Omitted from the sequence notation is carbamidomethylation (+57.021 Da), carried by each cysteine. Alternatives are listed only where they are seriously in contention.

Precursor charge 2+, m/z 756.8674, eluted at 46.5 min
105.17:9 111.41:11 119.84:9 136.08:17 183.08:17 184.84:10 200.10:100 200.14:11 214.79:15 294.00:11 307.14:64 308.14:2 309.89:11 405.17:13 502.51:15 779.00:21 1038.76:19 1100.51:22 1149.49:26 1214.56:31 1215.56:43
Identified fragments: 307.14: y2 +CK, 1100.51: y8, 1214.56: y9 +N, 200.10: b2 +AQ, 183.08: b2-NH3, 136.08: Imm-Y
First choice: AQVNQFQNYICK (90%)
Formula: C66H101N19O20S
Calculated mass: 1511.7191 Da
Explained intensity: 53%
Bond coverage: 4 of 11
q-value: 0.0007
Protein match: Uncharacterized protein (GSPATT00036959001, A0CBK9)
Residues: 37-48
Neutral mass: 1511.720 Da
Residues whose order the peaks leave open: A1-Q2, Q5-I10, C11-K12

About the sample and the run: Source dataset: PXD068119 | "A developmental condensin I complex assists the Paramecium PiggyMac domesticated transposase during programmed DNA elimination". This one is from Paramecium tetraurelia. The protein sample was treated with trypsin for digestion. Data were collected on timsTOF Pro 2.